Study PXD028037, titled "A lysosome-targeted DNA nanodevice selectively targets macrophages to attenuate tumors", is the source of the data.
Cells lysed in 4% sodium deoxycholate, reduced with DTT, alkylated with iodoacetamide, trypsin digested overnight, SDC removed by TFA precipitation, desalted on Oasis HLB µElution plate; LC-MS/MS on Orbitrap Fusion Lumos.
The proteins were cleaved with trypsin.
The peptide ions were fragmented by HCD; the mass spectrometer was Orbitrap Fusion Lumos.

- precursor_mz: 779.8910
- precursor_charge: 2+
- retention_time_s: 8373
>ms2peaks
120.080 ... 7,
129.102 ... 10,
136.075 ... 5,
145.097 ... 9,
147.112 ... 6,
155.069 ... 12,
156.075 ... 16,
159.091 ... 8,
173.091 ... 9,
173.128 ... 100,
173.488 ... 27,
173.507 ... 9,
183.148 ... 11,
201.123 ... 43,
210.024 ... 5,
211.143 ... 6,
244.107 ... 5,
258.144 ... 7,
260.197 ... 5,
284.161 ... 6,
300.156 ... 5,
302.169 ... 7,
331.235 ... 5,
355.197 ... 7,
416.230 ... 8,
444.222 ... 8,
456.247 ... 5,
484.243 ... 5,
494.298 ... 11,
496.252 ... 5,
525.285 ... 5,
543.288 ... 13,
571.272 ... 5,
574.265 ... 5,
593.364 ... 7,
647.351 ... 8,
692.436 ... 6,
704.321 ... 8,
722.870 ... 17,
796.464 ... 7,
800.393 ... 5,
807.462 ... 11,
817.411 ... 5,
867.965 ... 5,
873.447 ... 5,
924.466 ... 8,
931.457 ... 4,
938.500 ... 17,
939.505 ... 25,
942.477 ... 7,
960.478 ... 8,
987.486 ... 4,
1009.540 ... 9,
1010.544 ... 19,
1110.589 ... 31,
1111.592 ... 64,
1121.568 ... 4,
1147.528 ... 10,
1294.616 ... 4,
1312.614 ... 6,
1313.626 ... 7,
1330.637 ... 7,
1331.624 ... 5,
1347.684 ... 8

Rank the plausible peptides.
SIGWVTTQSPESGIP
Conf.: high, 99%

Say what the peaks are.
201.123 -> b2, 258.144 -> b3, 444.222 -> b4, 543.288 -> b5, 873.447 -> b8, 960.478 -> b9, 1330.637 -> b13, 211.143 -> y2-H2O, 355.197 -> y4-H2O, 484.243 -> y5-H2O, 525.285 -> b5-H2O, 942.477 -> b9-H2O, 1312.614 -> b13-H2O, 173.128 -> a2, 416.230 -> a4, 284.161 -> internal-VTT-H2O, 302.169 -> internal-VTT, 159.091 -> immonium W, 1313.626 -> b13-H2O 13C

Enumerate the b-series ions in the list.
b2, b3, b4, b5, b8, b9 and b13.

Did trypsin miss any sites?
Missed cleavages: none.

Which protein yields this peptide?
Isoform 1 of Glycerol kinase (Gk, Q64516-1), residues 510 to 524 (not unique: other genes encoding it, 2).